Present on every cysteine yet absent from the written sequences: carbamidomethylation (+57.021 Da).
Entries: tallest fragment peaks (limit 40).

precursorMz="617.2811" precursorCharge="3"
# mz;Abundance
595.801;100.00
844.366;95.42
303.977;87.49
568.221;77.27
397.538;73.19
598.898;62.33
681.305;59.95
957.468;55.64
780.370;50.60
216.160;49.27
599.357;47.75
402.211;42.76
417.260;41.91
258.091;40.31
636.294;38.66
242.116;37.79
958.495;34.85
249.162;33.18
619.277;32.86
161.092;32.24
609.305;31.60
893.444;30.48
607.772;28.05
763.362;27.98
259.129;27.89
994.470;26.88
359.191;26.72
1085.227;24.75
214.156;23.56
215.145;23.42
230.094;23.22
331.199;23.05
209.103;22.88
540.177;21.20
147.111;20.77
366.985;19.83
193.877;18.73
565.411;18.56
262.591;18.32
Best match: TSAVYNPCIYICM[+15.9949]NK - 99%
Modified residues: oxidation on M13
Molecular formula: C79H124N20O25S3
Theoretical neutral mass: 1848.8209 Da
Precursor mass error: +0.3 ppm
Intensity explained: 34%
Protein's organism: Danio rerio
Peaks accounted for: 147.111 y1 | 161.092 a2 | 242.116 b3-H2O | 331.199 a4 | 359.191 b4 | 568.221 y4 | 607.772 y9++ | 619.277 b6-NH3 | 636.294 b6 | 681.305 y5 | 780.370 y6-CH4SO | 844.366 y6

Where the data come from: The origin of the sample is Danio rerio. Sample conditions: material: photoreceptor outer segments (retina); genotype: wild type sibling; time: adult, 5 months; extract: sucrose gradient enriched outer segments. Digest: trypsin. Instrument: Q Exactive HF; fragmentation: HCD.